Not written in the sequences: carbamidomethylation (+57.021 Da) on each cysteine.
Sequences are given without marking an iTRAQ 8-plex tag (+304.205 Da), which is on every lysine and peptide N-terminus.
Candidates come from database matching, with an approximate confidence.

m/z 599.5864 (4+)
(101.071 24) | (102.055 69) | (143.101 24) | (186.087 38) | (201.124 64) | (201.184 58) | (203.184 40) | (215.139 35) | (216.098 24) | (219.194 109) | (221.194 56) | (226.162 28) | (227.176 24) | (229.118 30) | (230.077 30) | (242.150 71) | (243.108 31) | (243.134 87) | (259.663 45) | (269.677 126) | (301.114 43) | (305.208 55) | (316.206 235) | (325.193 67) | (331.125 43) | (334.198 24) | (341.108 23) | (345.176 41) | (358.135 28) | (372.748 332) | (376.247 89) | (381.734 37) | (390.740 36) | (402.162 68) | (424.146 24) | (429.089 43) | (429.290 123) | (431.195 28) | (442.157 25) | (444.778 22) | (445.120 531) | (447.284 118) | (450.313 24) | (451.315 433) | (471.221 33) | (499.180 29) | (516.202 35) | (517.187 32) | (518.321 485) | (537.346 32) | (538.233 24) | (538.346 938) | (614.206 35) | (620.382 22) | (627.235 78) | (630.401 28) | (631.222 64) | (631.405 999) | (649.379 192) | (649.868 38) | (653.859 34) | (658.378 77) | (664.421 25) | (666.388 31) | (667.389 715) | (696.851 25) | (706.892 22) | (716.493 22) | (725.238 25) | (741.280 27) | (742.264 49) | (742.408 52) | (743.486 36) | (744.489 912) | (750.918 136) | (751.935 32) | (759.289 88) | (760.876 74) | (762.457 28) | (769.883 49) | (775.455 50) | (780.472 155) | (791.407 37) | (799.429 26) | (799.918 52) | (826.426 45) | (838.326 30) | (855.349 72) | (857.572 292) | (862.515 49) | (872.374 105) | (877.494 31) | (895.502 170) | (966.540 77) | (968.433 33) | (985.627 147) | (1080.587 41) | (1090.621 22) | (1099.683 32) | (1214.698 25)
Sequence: AAALLLQNDTNADIESK - almost certain
PTMs: only the fixed ones | Elemental formula: C89[13C]14H175N27[15N]2O35 | Theoretical neutral mass: 2394.3216 Da | Precursor mass error: -2.1 ppm | Share of listed intensity explained: 68% | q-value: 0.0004 | Stretches of unproven order: N8-D9
Peak annotations:
* 101.071 = immonium Q
* 102.055 = immonium E
* 186.087 = int. NA
* 201.124 = int. DI-CO
* 215.139 = int. IE-CO
* 216.098 = int. TN
* 226.162 = y(1)^2
* 227.176 = int. LL
* 229.118 = int. DI
* 230.077 = int. ND
* 242.150 = int. LQ
* 243.108 = int. QN
* 243.134 = int. IE
* 269.677 = y(2)^2
* 301.114 = int. NAD
* 305.208 = cleaved tag
* 325.193 = y(3)-H2O^2
* 331.125 = int. NDT
* 334.198 = y(3)^2
* 358.135 = int. QND
* 376.247 = b(1)
* 381.734 = y(4)-H2O^2
* 390.740 = y(4)^2
* 402.162 = int. DTNA
* 447.284 = b(2)
* 451.315 = y(1)
* 471.221 = int. LQND
* 518.321 = b(3)
* 538.346 = y(2)
* 631.405 = b(4)
* 649.379 = y(3)-H2O
* 667.389 = y(3)
* 696.851 = y(10)-H2O^2
* 716.493 = a(5)
* 744.489 = b(5)
* 760.876 = y(11)-H2O^2
* 762.457 = y(4)-H2O
* 769.883 = y(11)^2
* 780.472 = y(4)
* 826.426 = y(12)^2
* 857.572 = b(6)
* 877.494 = y(5)-H2O
* 895.502 = y(5)
* 966.540 = y(6)
* 985.627 = b(7)
* 1080.587 = y(7)
* 1214.698 = b(9)

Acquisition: Sampled organism(s): Rattus rattus. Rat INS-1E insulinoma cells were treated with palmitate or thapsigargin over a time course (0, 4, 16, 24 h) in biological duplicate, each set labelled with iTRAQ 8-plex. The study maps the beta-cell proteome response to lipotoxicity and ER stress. Conditions of this sample: material: INS-1E insulinoma cells; strain: INS-1E. The protease here was trypsin. Mass spectrometer LTQ Orbitrap Velos, fragmentation HCD.